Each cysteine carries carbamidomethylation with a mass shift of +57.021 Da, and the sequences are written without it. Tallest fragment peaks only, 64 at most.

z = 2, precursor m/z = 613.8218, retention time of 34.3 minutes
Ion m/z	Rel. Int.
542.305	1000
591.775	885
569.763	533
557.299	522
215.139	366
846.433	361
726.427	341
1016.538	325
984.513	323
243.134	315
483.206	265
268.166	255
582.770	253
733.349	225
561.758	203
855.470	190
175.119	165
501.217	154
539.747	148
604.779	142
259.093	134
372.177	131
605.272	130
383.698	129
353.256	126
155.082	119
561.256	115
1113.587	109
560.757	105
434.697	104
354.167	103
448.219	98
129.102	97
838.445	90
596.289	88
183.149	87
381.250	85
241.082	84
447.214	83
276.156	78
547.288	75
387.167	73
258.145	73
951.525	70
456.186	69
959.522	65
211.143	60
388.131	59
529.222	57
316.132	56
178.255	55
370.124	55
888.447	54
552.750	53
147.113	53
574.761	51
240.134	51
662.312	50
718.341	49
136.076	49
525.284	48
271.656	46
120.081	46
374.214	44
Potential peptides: {"LEEELAPAAAGR": "almost certain"}
Theoretical neutral mass: 1225.6303 Da; Backbone bonds with an ion: 6 of 11; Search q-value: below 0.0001; Precursor neutral mass: 1225.629 Da
Peak labels: 175.119 -> y(1) | 374.214 -> y(4) | 542.305 -> y(6) | 271.656 -> y(6)^2 | 726.427 -> y(8) | 855.470 -> y(9) | 984.513 -> y(10) | 243.134 -> b(2) | 372.177 -> b(3) | 501.217 -> b(4) | 525.284 -> y(6)-NH3 | 838.445 -> y(9)-NH3 | 354.167 -> b(3)-H2O | 483.206 -> b(4)-H2O | 596.289 -> b(5)-H2O | 215.139 -> a(2) | 240.134 -> APA internal

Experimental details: The analysed material came from Moorella thermoacetica ATCC 39073. Recorded for this sample: strain: ATCC 39073. The peptides result from digestion with trypsin. MS/MS on Orbitrap Fusion Lumos, fragmentation by HCD.